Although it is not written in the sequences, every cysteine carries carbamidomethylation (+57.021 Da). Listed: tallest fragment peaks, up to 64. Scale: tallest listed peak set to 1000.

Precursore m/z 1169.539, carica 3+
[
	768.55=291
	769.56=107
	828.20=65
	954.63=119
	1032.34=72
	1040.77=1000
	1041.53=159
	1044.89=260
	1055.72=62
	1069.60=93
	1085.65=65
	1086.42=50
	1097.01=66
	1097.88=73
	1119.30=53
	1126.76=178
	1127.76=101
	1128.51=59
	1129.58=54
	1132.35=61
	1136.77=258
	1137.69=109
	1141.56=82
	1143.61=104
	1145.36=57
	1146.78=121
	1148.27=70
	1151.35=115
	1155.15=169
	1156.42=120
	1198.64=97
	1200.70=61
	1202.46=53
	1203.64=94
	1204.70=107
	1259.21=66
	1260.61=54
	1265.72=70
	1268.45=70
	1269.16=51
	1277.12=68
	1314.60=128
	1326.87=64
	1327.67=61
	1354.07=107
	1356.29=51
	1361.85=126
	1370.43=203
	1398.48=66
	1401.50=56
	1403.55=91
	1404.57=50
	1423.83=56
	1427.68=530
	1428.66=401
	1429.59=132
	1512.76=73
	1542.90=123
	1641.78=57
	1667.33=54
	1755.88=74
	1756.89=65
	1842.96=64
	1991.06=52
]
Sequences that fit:
#1 FGFHTVTCCGFIPQVNEWQEDWPTFFTR [probable, 90%]
PTMs: only the fixed ones
Monoisotopic mass: 3505.5649 Da
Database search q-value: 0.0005
Species: Mus musculus
Fragment assignments: 768.55 y6; 954.63 y7; 1069.60 y8; 1198.64 y9; 1512.76 y11; 1641.78 y12; 1755.88 y13; 1040.77 y16++; 1097.01 y17++; 1314.60 b11; 1427.68 b12; 1155.15 b19++; 1277.12 b21++; 1370.43 b22++; 1542.90 b25++; 769.56 y6 13C; 1428.66 b12 13C; 1756.89 y13 13C

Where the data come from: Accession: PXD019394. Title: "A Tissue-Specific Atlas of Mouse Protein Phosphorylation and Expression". The sample was prepared from Mus musculus. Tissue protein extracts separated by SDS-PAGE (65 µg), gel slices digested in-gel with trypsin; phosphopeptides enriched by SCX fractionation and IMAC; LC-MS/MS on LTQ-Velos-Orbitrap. Sample details: run type: fraction series; material: brain; extract: whole proteome, in-gel tryptic digest; fraction: 9. The enzyme used for digestion was trypsin. These are CID spectra. Fragments were measured at unit resolution, so match them within 0.5 m/z.